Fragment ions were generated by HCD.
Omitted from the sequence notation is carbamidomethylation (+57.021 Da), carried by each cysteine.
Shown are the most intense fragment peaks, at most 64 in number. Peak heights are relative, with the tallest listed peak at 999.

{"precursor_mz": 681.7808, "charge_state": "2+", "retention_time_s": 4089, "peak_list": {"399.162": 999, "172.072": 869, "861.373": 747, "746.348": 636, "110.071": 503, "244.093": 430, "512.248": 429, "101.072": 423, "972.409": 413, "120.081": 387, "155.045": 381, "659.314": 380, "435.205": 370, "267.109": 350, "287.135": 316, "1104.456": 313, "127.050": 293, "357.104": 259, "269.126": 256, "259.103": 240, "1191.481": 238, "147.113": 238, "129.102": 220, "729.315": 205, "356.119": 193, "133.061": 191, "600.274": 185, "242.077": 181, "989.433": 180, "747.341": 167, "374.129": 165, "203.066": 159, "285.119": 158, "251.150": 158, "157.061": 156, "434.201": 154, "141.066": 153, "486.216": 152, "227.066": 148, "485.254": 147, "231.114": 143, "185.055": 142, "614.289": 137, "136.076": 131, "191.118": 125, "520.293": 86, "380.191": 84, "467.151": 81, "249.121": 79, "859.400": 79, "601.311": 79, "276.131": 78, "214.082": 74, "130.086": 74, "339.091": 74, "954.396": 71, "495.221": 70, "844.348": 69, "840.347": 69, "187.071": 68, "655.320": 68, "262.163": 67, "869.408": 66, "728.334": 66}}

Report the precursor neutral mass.
M = (m/z − 1.00728) × 2 = 1361.547 Da.

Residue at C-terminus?
Asparagine, i.e. N.

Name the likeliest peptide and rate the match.
GNSDQDSFLHEN
How sure: 0.99

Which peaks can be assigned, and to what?
101.07 (imm. Q) | 110.07 (imm. H) | 120.08 (imm. F) | 133.06 (y(1)) | 155.05 (b(2)-NH3) | 172.07 (b(2)) | 185.06 (internal SD-H2O) | 203.07 (internal SD) | 242.08 (b(3)-NH3) | 244.09 (y(2)-H2O) | 251.15 (internal LH) | 259.10 (b(3)) | 267.11 (internal HE) | 356.12 (b(4)-H2O) | 357.10 (b(4)-NH3) | 374.13 (b(4)) | 380.19 (internal LHE) | 399.16 (y(3)) | 486.22 (y(8)-H2O^2) | 495.22 (y(8)^2) | 512.25 (y(4)) | 659.31 (y(5)) | 728.33 (y(6)-H2O) | 729.32 (y(6)-NH3) | 746.35 (y(6)) | 844.35 (y(7)-NH3) | 861.37 (y(7)) | 972.41 (y(8)-NH3) | 989.43 (y(8)) | 1104.46 (y(9)) | 1191.48 (y(10))

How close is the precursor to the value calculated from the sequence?
The expected m/z is 681.7815, making the error -1.0 ppm.

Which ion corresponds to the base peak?
It is y(3) at m/z 399.162: the last 3 residues (HEN), charge 1+.

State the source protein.
Oxidation resistance protein 1 (OXR1, Q8N573), residues 446 to 457.

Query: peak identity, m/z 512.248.
The ion at m/z 512.248 is y(4), corresponding to the last 4 residues (LHEN), charge 1+.